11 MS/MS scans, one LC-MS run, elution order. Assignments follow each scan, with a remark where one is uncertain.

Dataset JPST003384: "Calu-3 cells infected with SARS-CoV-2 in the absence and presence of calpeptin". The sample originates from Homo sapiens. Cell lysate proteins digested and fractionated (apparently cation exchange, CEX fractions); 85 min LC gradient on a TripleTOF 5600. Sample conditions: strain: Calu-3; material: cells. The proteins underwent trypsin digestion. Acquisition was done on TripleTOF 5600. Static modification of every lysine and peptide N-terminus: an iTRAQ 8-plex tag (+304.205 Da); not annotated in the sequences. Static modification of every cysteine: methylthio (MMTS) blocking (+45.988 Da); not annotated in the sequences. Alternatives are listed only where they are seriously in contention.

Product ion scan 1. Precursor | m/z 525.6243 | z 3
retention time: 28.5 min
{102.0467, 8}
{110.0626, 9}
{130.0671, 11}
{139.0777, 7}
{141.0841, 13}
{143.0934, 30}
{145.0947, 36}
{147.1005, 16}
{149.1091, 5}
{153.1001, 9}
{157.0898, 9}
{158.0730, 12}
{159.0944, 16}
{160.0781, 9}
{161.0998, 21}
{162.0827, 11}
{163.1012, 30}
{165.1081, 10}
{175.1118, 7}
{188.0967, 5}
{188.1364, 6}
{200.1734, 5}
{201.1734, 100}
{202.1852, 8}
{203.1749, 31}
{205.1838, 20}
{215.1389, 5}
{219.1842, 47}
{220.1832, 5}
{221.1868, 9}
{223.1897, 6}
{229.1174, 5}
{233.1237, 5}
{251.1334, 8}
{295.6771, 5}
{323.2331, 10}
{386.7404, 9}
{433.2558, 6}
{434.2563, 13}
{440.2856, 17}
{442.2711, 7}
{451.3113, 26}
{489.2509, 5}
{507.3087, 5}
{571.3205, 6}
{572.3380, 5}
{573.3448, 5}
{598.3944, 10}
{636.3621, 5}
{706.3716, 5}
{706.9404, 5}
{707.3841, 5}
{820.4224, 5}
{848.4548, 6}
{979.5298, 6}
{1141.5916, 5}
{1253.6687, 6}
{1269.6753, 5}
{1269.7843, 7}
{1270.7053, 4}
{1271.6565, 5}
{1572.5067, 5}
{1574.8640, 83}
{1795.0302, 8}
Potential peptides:
1) EREEEFK [90%]
Monoisotopic mass: 1573.8561 Da
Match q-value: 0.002
Precursor neutral mass: 1573.851 Da
Stretches of unproven order: none
Assigned peaks: 451.3113 (y1); 434.2563 (b1); 598.3944 (y2); 571.3205 (y6++); 848.4548 (b4); 573.3448 (b2-NH3); 572.3380 (b2-H2O); 295.6771 (b2++); 489.2509 (b5++)

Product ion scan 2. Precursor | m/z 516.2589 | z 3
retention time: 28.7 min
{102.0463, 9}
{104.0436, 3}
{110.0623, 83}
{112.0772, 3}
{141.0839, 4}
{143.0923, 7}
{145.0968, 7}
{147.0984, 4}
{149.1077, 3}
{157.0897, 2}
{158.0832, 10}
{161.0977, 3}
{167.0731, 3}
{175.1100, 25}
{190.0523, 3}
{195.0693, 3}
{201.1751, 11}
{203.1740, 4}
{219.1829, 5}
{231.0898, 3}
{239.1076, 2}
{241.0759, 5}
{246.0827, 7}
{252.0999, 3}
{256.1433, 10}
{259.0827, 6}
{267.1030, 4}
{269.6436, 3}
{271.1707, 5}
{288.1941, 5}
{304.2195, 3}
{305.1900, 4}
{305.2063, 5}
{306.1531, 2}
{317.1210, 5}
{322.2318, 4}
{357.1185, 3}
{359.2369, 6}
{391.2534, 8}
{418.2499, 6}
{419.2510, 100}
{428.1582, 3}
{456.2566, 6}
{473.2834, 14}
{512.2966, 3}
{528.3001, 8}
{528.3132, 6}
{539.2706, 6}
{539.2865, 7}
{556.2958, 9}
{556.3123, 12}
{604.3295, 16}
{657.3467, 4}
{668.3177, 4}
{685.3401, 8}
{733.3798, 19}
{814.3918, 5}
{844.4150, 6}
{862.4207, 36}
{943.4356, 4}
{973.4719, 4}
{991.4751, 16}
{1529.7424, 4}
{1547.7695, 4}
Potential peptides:
1) NHEEEMNALR [99%]
Monoisotopic mass: 1545.7512 Da
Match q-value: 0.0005
Precursor neutral mass: 1545.755 Da
Stretches of unproven order: A8-R10
Assigned peaks: 419.2510 (b1); 862.4207 (y7); 733.3798 (y6); 604.3295 (y5); 473.2834 (y4); 556.3123 (b2); 391.2534 (a1); 539.2865 (b2-NH3); 528.3132 (a2); 359.2369 (y3); 844.4150 (y7-H2O); 456.2566 (y4-NH3); 814.3918 (b4); 943.4356 (b5); 668.3177 (b3-NH3)

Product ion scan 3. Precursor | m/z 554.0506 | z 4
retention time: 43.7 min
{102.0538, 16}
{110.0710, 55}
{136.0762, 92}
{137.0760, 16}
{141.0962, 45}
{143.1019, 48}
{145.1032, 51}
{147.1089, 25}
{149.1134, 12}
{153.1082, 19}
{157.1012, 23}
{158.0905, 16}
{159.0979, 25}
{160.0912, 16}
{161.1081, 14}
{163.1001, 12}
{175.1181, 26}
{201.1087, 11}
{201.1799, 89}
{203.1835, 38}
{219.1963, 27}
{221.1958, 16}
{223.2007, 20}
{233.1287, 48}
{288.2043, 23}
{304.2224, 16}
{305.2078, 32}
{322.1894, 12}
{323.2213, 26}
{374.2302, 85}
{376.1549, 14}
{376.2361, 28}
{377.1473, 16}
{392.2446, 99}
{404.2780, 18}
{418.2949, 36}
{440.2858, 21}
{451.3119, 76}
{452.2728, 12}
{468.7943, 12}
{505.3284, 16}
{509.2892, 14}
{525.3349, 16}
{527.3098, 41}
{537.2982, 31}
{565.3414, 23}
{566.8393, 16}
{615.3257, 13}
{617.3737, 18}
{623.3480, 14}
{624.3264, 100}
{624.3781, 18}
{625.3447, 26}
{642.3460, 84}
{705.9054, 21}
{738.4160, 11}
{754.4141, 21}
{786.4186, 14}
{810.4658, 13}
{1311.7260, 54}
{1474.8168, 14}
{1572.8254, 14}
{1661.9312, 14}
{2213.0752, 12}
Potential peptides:
1) SYSPYDM[+15.9949]LESIRK [99%]
Monoisotopic mass: 2212.1659 Da
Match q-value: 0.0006
Precursor neutral mass: 2212.173 Da
Stretches of unproven order: Y2-S3, D6-M7, S10-R12
Assigned peaks: 624.3264 (b3-H2O); 392.2446 (b1); 136.0762 (Imm-Y); 642.3460 (b3); 451.3119 (y1); 1311.7260 (y8); 527.3098 (a2); 537.2982 (b2-H2O); 404.2780 (y4++); 102.0538 (Imm-E); 525.3349 (y6++); 786.4186 (y10++); 376.1549 (int(DM[+15.9949]L)); 1474.8168 (y9); 468.7943 (y5++)

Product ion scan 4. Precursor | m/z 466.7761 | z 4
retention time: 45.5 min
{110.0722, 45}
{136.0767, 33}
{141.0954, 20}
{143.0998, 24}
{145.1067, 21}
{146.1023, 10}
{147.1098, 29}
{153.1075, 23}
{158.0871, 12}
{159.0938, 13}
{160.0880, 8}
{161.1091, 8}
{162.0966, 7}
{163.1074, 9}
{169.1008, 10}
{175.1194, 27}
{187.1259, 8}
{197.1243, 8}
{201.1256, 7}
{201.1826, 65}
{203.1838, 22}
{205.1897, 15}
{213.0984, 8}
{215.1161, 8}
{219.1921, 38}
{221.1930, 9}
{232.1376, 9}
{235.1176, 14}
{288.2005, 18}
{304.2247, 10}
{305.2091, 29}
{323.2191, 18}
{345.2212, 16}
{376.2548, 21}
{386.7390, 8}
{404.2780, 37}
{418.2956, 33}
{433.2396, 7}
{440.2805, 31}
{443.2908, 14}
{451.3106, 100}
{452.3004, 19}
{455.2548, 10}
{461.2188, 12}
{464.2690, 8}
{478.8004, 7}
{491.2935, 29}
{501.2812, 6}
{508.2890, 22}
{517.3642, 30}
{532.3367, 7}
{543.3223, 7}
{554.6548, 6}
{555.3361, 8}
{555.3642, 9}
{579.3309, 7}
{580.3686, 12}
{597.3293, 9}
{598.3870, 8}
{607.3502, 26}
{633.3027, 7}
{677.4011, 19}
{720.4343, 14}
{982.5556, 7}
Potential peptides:
1) KEDYIVYLGR [99%]
Monoisotopic mass: 1863.0716 Da
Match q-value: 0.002
Precursor neutral mass: 1863.075 Da
Stretches of unproven order: K1-D3
Assigned peaks: 136.0767 (Imm-Y); 305.2091 (cleaved tag); 491.2935 (b3++); 175.1194 (y1); 607.3502 (y5); 508.2890 (y4); 345.2212 (y3); 720.4343 (y6); 232.1376 (y2); 215.1161 (y2-NH3)

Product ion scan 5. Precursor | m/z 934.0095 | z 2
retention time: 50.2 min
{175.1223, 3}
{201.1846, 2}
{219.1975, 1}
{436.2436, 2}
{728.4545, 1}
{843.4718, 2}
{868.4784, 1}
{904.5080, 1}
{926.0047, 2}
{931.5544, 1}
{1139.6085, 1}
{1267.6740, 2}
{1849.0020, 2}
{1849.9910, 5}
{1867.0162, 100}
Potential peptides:
1) MFGIDRDAIAQAVR [60%]
Precursor neutral mass: 1866.004 Da
Assigned peaks: 1867.0162 (precursor); 175.1223 (y1); 843.4718 (y8); 1267.6740 (y12-NH3); 728.4545 (y7)

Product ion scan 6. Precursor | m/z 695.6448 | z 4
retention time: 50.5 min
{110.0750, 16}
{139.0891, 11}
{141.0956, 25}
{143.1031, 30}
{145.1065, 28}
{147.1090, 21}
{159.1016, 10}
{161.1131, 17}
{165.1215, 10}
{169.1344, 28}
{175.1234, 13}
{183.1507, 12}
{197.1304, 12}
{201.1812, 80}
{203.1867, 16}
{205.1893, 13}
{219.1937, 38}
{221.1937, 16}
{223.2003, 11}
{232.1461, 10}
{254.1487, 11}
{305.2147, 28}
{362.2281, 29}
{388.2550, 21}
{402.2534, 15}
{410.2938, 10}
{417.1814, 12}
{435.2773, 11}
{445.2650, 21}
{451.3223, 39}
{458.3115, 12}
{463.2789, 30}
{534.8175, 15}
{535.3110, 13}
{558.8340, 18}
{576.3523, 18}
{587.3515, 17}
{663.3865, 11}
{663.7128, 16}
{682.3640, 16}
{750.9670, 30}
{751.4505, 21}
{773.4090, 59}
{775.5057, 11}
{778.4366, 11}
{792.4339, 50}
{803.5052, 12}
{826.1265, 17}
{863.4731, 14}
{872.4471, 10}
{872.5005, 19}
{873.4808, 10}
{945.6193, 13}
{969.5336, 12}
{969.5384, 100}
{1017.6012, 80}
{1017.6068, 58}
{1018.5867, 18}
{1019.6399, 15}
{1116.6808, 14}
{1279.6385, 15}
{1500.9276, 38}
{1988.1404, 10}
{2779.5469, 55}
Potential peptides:
1) GTITDAPGFDPLRDAEVLRK [90%]
Monoisotopic mass: 2778.5490 Da
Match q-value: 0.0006
Precursor neutral mass: 2778.550 Da
Stretches of unproven order: I3-D5, P7-D10, P11-D14, A15-E16, V17-R19
Assigned peaks: 2779.5469 (precursor); 792.4339 (b5); 451.3223 (y1); 1500.9276 (y10); 750.9670 (y10++); 463.2789 (b2); 362.2281 (b1); 305.2147 (cleaved tag); 445.2650 (b2-H2O); 558.8340 (y7-H2O++); 1279.6385 (b10); 1019.6399 (y6); 863.4731 (b6); 1116.6808 (y7-H2O); 663.3865 (y15+++); 872.4471 (b14-NH3++); 1988.1404 (y15); 873.4808 (y12-NH3++); 410.2938 (y4++)

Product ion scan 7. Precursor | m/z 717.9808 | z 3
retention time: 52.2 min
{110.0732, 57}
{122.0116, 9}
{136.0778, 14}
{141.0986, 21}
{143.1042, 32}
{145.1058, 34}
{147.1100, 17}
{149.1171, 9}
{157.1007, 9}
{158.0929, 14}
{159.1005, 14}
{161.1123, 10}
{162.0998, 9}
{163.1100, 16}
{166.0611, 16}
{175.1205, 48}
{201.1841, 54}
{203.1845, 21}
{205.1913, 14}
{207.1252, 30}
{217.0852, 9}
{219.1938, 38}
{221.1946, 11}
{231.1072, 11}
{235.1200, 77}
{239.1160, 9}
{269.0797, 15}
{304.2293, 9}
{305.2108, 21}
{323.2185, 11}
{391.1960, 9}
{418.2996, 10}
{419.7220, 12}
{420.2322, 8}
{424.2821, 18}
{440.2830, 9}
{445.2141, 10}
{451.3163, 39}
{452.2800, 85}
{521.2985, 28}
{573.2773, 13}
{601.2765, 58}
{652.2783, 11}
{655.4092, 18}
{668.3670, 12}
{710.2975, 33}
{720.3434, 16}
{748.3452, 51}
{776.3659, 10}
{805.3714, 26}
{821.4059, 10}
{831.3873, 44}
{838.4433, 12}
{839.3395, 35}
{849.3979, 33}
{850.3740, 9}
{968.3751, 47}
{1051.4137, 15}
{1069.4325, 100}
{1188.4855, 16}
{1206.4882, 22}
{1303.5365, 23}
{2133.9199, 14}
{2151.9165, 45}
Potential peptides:
1) FCFTPHTEEGCLSER [99%]
Monoisotopic mass: 2150.9200 Da
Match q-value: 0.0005
Precursor neutral mass: 2150.921 Da
Stretches of unproven order: G10-L12, S13-E14
Assigned peaks: 1069.4325 (y9); 452.2800 (b1); 235.1200 (int(PH)); 601.2765 (b2); 110.0732 (Imm-H); 748.3452 (b3); 175.1205 (y1); 968.3751 (y8); 2151.9165 (precursor); 831.3873 (b4-H2O); 839.3395 (y7); 710.2975 (y6); 849.3979 (b4); 207.1252 (int(PH-CO)); 1303.5365 (y11); 1206.4882 (y10); 305.2108 (cleaved tag); 424.2821 (a1); 720.3434 (a3); 1188.4855 (y10-H2O); 1051.4137 (y9-H2O); 158.0929 (y1-NH3); 573.2773 (a2); 652.2783 (y11++); 821.4059 (a4); 391.1960 (y3); 239.1160 (int(HT))

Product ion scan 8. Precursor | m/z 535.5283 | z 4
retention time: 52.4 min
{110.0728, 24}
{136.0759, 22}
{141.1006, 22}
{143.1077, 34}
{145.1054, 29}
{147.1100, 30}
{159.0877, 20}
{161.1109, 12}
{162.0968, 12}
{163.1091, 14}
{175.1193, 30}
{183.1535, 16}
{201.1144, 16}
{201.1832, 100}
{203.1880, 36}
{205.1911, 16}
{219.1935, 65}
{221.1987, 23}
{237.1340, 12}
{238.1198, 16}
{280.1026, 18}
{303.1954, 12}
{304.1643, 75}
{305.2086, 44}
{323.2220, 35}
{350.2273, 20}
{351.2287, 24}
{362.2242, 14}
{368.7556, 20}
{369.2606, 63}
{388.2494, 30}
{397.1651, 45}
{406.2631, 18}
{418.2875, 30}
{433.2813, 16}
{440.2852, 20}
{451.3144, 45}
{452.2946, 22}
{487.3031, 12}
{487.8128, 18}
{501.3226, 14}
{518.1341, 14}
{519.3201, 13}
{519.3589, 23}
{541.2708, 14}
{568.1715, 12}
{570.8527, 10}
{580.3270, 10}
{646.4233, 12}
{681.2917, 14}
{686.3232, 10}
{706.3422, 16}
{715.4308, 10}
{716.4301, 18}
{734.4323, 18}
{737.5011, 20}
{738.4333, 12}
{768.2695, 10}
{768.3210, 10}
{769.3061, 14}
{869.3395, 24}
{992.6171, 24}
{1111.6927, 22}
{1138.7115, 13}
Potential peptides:
1) KPASFMTSICDER [90%]
Monoisotopic mass: 2138.0784 Da
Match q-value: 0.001
Precursor neutral mass: 2138.084 Da
Stretches of unproven order: P2-S4, F5-M6, T7-D11
Assigned peaks: 304.1643 (y2); 369.2606 (b1++); 305.2086 (cleaved tag); 175.1193 (y1); 869.3395 (y7); 992.6171 (b4); 737.5011 (b1); 487.8128 (b4-H2O++)

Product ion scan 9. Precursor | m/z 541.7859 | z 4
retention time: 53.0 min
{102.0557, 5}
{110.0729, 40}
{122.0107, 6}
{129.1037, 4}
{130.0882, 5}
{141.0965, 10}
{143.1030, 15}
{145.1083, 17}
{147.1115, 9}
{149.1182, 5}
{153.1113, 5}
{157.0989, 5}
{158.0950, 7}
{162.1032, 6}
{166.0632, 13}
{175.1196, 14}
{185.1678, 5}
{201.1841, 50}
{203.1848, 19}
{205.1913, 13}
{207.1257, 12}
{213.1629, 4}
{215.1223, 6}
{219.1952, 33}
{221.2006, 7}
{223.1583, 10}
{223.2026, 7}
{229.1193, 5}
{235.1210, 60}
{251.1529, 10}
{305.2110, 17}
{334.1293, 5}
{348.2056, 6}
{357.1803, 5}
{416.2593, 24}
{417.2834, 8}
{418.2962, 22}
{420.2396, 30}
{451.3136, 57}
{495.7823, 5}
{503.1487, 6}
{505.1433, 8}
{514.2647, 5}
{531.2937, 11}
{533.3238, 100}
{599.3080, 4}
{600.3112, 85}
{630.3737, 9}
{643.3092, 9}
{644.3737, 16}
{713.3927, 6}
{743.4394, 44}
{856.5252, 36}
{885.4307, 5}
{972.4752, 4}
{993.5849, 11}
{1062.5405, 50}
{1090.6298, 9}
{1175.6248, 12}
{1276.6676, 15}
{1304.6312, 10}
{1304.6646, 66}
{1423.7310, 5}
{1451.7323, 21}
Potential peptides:
1) DIEREDIEFICK [99%]
Monoisotopic mass: 2163.1165 Da
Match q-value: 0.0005
Precursor neutral mass: 2163.114 Da
Stretches of unproven order: E3-D6
Assigned peaks: 533.3238 (b2); 600.3112 (y2); 1304.6646 (b8); 451.3136 (y1); 1062.5405 (b6); 420.2396 (b1); 1451.7323 (b9); 305.2110 (cleaved tag); 1276.6676 (a8); 1175.6248 (b7); 713.3927 (y3); 102.0557 (Imm-E); 1423.7310 (a9); 514.2647 (int(REDI)); 972.4752 (y5-NH3)

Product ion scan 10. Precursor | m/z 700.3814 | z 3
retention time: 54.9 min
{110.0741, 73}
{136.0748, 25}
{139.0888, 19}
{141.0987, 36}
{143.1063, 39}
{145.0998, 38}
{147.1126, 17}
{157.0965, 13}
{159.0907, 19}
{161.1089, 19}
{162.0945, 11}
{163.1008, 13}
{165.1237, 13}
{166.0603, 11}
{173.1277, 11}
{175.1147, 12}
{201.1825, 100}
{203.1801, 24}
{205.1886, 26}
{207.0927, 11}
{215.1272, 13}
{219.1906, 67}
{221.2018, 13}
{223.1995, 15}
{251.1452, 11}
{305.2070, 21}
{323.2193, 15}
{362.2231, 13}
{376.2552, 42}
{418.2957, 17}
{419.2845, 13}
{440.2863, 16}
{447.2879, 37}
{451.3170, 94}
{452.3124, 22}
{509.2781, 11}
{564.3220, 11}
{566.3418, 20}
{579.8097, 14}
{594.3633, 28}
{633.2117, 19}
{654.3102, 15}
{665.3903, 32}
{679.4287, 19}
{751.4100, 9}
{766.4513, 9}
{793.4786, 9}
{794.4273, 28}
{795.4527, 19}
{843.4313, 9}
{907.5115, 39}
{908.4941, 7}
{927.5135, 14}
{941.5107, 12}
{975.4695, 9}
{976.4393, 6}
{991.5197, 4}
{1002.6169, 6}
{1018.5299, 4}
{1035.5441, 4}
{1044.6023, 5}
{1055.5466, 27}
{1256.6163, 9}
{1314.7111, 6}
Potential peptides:
1) AAFAELHNCIIDK [99%]
Monoisotopic mass: 2098.1165 Da
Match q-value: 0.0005
Precursor neutral mass: 2098.122 Da
Stretches of unproven order: none
Assigned peaks: 451.3170 (y1); 110.0741 (Imm-H); 376.2552 (b1); 907.5115 (b6); 447.2879 (b2); 665.3903 (b4); 794.4273 (b5); 594.3633 (b3); 1055.5466 (y6); 566.3418 (y2); 679.4287 (y3); 654.3102 (b9++); 579.8097 (b8++); 419.2845 (a2); 941.5107 (y5)

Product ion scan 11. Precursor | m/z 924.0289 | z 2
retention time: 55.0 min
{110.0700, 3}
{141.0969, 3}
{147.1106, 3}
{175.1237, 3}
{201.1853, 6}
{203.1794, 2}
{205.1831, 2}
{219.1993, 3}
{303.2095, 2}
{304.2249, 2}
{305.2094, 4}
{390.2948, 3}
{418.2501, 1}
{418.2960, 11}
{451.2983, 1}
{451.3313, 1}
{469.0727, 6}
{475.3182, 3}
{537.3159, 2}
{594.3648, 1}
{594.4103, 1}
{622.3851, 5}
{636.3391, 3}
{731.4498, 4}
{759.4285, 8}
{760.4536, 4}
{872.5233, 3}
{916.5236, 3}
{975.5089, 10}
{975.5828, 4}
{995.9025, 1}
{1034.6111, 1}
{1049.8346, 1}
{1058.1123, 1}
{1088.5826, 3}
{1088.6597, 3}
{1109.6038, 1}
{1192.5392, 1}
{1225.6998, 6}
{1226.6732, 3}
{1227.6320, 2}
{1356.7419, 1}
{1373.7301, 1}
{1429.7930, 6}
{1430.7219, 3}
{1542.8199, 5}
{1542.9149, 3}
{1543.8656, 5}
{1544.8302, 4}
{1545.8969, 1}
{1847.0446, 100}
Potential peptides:
1) LGFHLPLEVAYQR [90%]
Monoisotopic mass: 1846.0408 Da
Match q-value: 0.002
Precursor neutral mass: 1846.043 Da
Stretches of unproven order: H4-L5, P6-E8, V9-R13
Assigned peaks: 1847.0446 (precursor); 418.2960 (b1); 975.5089 (y8); 622.3851 (b3); 305.2094 (cleaved tag); 636.3391 (y5); 110.0700 (Imm-H); 390.2948 (a1); 475.3182 (b2); 872.5233 (b5)